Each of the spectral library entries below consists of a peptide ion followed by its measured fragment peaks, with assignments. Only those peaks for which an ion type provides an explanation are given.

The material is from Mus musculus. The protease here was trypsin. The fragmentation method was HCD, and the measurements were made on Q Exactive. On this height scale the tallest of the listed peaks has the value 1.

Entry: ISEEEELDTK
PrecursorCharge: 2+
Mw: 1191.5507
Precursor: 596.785
msms:
  84.045: 0.033  # E-H2O immonium
  84.081: 0.029  # K-NH3 immonium
  86.097: 1.000  # L/I immonium
  102.055: 0.082  # E immonium
  129.102: 0.050  # y1-H2O
  130.086: 0.021  # y1-NH3
  147.113: 0.043  # y1
  173.128: 0.190  # a2
  183.113: 0.054  # b2-H2O
  189.087: 0.047  # int SE-CO
  199.071: 0.025  # int SE-H2O
  201.123: 0.153  # b2
  217.082: 0.062  # int SE
  229.118: 0.011  # int LD
  230.150: 0.019  # y2-H2O
  231.098: 0.011  # int EE-CO
  241.082: 0.044  # int EE-H2O
  248.160: 0.158  # y2
  259.093: 0.052  # int EE
  312.156: 0.044  # b3-H2O
  330.166: 0.012  # b3
  346.125: 0.028  # int SEE
  363.187: 0.078  # y3
  370.124: 0.025  # int EEE-H2O
  388.135: 0.016  # int EEE
  459.208: 0.012  # b4
  475.167: 0.018  # int SEEE
  476.272: 0.058  # y4
  605.314: 0.047  # y5
  716.345: 0.018  # y6-H2O
  734.357: 0.067  # y6
  845.393: 0.021  # y7-H2O
  863.400: 0.097  # y7
  974.433: 0.028  # y8-H2O
  992.443: 0.132  # y8
  1061.463: 0.027  # y9-H2O
  1079.474: 0.261  # y9
Confidence in the match: confident, 99%

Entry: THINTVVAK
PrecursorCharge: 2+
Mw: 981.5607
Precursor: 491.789
msms:
  72.081: 0.399  # V immonium
  74.060: 0.041  # a1
  84.081: 0.250  # K-NH3 immonium
  86.097: 0.112  # L/I immonium
  101.108: 0.030  # K immonium
  110.071: 0.596  # H immonium
  129.102: 0.448  # y1-H2O
  130.086: 0.260  # y1-NH3
  147.113: 0.455  # y1
  200.140: 0.102  # y2-H2O
  201.123: 0.041  # y2-NH3
  211.119: 0.120  # a2
  216.098: 0.043  # int NT
  218.150: 0.405  # y2
  221.103: 0.058  # b2-H2O
  223.155: 0.066  # int HI-CO
  228.134: 0.036  # int IN
  239.114: 1.000  # b2
  251.150: 0.062  # int HI
  297.156: 0.033  # int NTV-H2O
  311.172: 0.044  # int INT-H2O
  315.167: 0.089  # int NTV
  317.219: 0.160  # y3
  329.181: 0.069  # int INT
  334.186: 0.046  # b3-H2O
  352.198: 0.186  # b3
  414.236: 0.070  # int NTVV
  416.288: 0.033  # y4
  441.264: 0.324  # y8++
  466.242: 0.041  # b4
  517.334: 0.040  # y5
  549.278: 0.046  # b5-H2O
  567.290: 0.081  # b5
  631.379: 0.178  # y6
  648.347: 0.089  # b6-H2O
  666.359: 0.105  # b6
  744.463: 0.362  # y7
  747.411: 0.033  # b7-H2O
  765.426: 0.054  # b7
Confidence in the match: confident, 99%

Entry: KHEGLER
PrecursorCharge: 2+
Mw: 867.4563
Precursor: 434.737
msms:
  84.045: 0.046  # E-H2O immonium
  84.081: 0.992  # K-NH3 immonium
  86.097: 0.270  # L/I immonium
  101.108: 0.130  # a1
  102.055: 0.085  # E immonium
  110.071: 0.540  # H immonium
  112.087: 0.075  # R-NH3 immonium
  158.093: 0.035  # y1-NH3
  175.119: 0.404  # y1
  239.116: 0.032  # int HE-CO
  249.135: 0.066  # b2-NH3
  266.161: 0.089  # b2
  267.108: 0.127  # int HE
  370.688: 1.000  # y6++
  395.204: 0.038  # b3
  426.224: 0.147  # parent-NH3++
  474.267: 0.284  # y4
  603.311: 0.544  # y5
  740.368: 0.278  # y6
Confidence in the match: probable, 95%

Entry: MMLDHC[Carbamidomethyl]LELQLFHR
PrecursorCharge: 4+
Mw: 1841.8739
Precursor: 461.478
msms:
  156.593: 0.072  # y2++
  175.119: 0.567  # y1
  230.127: 0.106  # y3++
  235.094: 0.392  # a2
  242.150: 0.104  # int LQ
  253.093: 0.141  # int DH
  263.088: 0.099  # b2
  285.135: 0.077  # int FH
  286.669: 0.109  # y4++
  295.150: 0.109  # y2-NH3
  298.097: 0.070  # int HC[Carbamidomethyl]
  312.178: 0.534  # y2
  342.186: 0.170  # y5-NH3++
  366.177: 0.103  # int LDH
  403.164: 0.065  # int C[Carbamidomethyl]LE
  407.240: 0.058  # y6++
  413.125: 0.110  # int DHC[Carbamidomethyl]
  442.220: 0.056  # y3-NH3
  459.246: 1.000  # y3
  497.215: 0.061  # int MLDH
  526.208: 0.132  # int LDHC[Carbamidomethyl]
  527.601: 0.061  # y12+++
  527.938: 0.073  # y12+++ M+1
  540.226: 0.073  # int HC[Carbamidomethyl]LE
  572.331: 0.960  # y4
  676.847: 0.058  # y10++
  683.363: 0.343  # y5-NH3
  700.389: 0.420  # y5
  796.444: 0.053  # y6-NH3
  813.472: 0.172  # y6
  942.514: 0.087  # y7
  1030.412: 0.113  # b8
  1055.601: 0.055  # y8
  1215.621: 0.060  # y9
Confidence in the match: confident, 99%